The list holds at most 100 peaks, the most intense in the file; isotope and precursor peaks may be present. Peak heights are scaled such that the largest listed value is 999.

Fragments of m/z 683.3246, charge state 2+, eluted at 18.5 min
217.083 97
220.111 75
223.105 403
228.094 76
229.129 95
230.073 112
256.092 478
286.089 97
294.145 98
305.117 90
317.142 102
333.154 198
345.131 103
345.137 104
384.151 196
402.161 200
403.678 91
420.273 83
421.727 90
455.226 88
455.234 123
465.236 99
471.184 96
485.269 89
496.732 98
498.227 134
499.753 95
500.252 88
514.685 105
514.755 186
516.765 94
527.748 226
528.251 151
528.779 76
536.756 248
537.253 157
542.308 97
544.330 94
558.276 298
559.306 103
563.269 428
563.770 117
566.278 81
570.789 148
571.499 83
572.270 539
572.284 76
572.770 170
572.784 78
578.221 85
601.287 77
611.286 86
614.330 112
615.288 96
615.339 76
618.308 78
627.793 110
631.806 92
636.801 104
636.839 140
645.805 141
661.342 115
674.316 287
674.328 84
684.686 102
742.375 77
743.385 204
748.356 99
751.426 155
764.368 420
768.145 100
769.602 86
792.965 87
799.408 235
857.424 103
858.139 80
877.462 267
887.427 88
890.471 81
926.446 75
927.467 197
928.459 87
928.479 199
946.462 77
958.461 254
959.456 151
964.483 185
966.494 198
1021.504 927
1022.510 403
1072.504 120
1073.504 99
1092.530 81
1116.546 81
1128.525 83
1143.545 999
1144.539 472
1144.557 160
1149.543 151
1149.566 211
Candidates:
1. DTGAGSIREAGGAFG | 0.99
Mods: none
Precursor error: +1.9 ppm
Intensity explained: 58%
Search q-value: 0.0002
Protein: ATPase inhibitor, mitochondrial (Atp5if1, O35143)
Residues: 34-48
Species: Mus musculus
Explained peaks: b(2) (217.083) | y(2) (223.105) | b(3)-H2O (256.092) | y(3) (294.145) | y(4)-H2O (333.154) | b(4) (345.137) | b(5)-H2O (384.151) | b(5) (402.161) | b(6)-H2O (471.184) | b(12)-H2O++ (527.748) | b(12)-H2O++ isotope (528.251) | b(12)++ (536.756) | b(12)++ isotope (537.253) | b(13)-H2O++ (563.269) | b(13)-H2O++ isotope (563.770) | y(13)-H2O++ (566.278) | b(13)++ (572.270) | b(13)++ isotope (572.770) | b(14)-H2O++ (636.801) | b(14)++ (645.805) | prec-H2O++ (674.316) | y(8) (764.368) | y(9) (877.462) | b(9) (887.427) | y(10)-H2O (946.462) | b(10) (958.461) | b(10) isotope (959.456) | y(10) (964.483) | y(11) (1021.504) | y(11) isotope (1022.510) | b(12) (1072.504) | b(12) isotope (1073.504) | y(12) (1092.530) | b(13) (1143.545) | b(13) isotope (1144.539) | b(13) isotope (1144.557) | y(13) (1149.566)

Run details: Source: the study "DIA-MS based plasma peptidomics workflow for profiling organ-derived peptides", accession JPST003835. Species sampled: Mus musculus. Experimental condition: material: kidney; extract: endogenous peptide extract. Note that the peptides were measured with no protease digestion. Mass spectrometer used: timsTOF HT.